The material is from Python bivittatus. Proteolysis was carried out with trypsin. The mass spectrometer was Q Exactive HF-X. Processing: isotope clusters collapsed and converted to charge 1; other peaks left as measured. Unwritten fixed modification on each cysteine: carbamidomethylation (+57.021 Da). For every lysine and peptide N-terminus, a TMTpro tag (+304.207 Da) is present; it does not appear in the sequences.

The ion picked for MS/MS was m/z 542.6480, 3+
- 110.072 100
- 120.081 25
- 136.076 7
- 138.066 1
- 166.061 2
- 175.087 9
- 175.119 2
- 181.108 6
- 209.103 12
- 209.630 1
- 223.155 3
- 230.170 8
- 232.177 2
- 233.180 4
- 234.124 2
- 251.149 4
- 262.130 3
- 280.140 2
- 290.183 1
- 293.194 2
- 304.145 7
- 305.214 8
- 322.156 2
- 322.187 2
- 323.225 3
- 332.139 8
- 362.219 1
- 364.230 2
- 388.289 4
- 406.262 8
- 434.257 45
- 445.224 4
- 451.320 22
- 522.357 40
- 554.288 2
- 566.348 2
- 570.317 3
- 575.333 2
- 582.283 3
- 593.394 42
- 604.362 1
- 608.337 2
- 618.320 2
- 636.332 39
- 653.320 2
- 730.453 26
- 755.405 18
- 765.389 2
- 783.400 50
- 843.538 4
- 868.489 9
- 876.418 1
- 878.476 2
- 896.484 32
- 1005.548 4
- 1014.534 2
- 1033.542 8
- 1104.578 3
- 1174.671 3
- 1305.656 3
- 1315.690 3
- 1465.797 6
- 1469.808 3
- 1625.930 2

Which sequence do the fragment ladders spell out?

Given a precursor m/z of 542.6480 and a charge of 3+, the neutral mass equals 1624.922 Da.

y series, read from the C-terminus, beginning at water plus a proton (19.018):
y1 451.320: +432.302 = K(+304.21)
y2 522.357: +71.037 = A
y3 593.394: +71.037 = A
y4 730.453: +137.059 = H
y5 843.538: +113.085 = L/I
What is left from the last y ion to MH+: 782.39 = an unresolved gap

Beginning at a proton (1.007), read the b ions from the N-terminus:
b1 434.257: +433.250 = E with the terminal +304.21
b? 636.332: +202.075 = tentatively A + M, or D + S, order unknown
b? 783.400: +147.068 = F
b? 896.484: +113.084 = L/I
b? 1033.542: +137.058 = H
b? 1104.578: +71.036 = A
How far from the last b ion to MH+ minus water? 503.34 = tentatively A + K(+304.21), order unknown

The steps fix E[gap 202.075]FLHAAK, where a mass stands for residues that they leave open. L stands for leucine or isoleucine, which have the same mass.

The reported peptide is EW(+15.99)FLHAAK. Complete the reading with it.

W(+15.99) accounts for the 202.075 gap (calc. 202.074).
Total: 1624.922 Da calculated, 1624.922 Da from the precursor.

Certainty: highly likely, 90%
Matched peaks: 110.072 = H immonium | 120.081 = F immonium | 181.108 = internal HA-CO | 209.103 = internal HA | 223.155 = internal LH-CO | 251.149 = internal LH | 280.140 = internal HAA | 305.214 = whole tag | 322.187 = internal LHA | 406.262 = a1 | 434.257 = b1 | 451.320 = y1 | 522.357 = y2 | 593.394 = y3 | 608.337 = a2 | 618.320 = b2-H2O | 636.332 = b2 | 730.453 = y4 | 755.405 = a3 | 765.389 = b3-H2O | 783.400 = b3 | 843.538 = y5 | 868.489 = a4 | 878.476 = b4-H2O | 896.484 = b4 | 1005.548 = a5 | 1033.542 = b5 | 1104.578 = b6 | 1625.930 = precursor